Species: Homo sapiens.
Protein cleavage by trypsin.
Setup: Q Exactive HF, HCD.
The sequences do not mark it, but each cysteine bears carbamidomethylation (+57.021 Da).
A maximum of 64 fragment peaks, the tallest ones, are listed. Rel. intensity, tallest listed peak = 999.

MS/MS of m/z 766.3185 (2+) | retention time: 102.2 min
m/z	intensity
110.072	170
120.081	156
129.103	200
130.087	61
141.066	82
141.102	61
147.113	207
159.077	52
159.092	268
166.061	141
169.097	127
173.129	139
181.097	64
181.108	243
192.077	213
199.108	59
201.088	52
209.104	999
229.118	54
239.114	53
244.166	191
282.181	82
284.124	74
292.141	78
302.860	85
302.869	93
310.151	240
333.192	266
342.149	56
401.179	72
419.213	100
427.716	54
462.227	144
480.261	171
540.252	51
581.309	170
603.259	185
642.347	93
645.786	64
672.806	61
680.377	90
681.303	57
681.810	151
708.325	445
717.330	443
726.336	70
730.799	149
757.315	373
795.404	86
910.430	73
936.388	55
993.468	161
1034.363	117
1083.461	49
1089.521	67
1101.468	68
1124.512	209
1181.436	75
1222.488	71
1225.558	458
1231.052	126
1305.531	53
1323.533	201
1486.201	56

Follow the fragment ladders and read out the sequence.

The precursor, m/z 766.3185 with charge state 2+, has neutral mass 1530.622 Da.

y ladder as read from the C-terminus, with water plus a proton (19.018) as the base:
y1 147.113: +128.095 = K
y2 333.192: +186.079 = W
y3 480.261: +147.069 = F
y4 581.309: +101.048 = T
y5 680.377: +99.068 = V
y6 795.404: +115.027 = D
y7 910.430: +115.026 = D
y? 1222.488: +312.058 = residues not identified by this step
y? 1323.533: +101.045 = T
End of the y ladder to MH+: 208.10 = a gap that fits A + H (order open)

Stepping through the b ions from the N-terminus, beginning from a proton (1.007):
b2 209.104: +208.097 = a gap that fits A + H (order open)
b3 310.151: +101.047 = T

Reading, N- to C-terminus: <208.097>T<312.058>DDVTFWK (unresolved stretches are given as masses).

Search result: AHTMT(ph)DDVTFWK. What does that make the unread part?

- AH: calculated 208.096, observed 208.097
- MT(ph): calculated 312.054, observed 312.058
Calculated mass 1530.621 Da; observed 1530.622 Da.

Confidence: near certain
Explained peaks:
209.104: b2
1225.558: y10-H3PO4
717.330: p-H3PO4^2+
757.315: p-H2O^2+
159.092: imm. W
333.192: y2
181.108: a2
310.151: b3
1124.512: y9-H3PO4
147.113: y1
1323.533: y10
129.103: y1-H2O
480.261: y3
581.309: y4
110.072: imm. H
993.468: y8-H3PO4
120.081: imm. F
681.810: y11-H3PO4^2+
730.799: y11^2+
1034.363: b9-H2O
680.377: y5
795.404: y6
292.141: b3-H2O
1181.436: b10-H2O
910.430: y7
1222.488: y9
1101.468: b10-H3PO4
130.087: y1-NH3
239.114: internal HT
1305.531: y10-H2O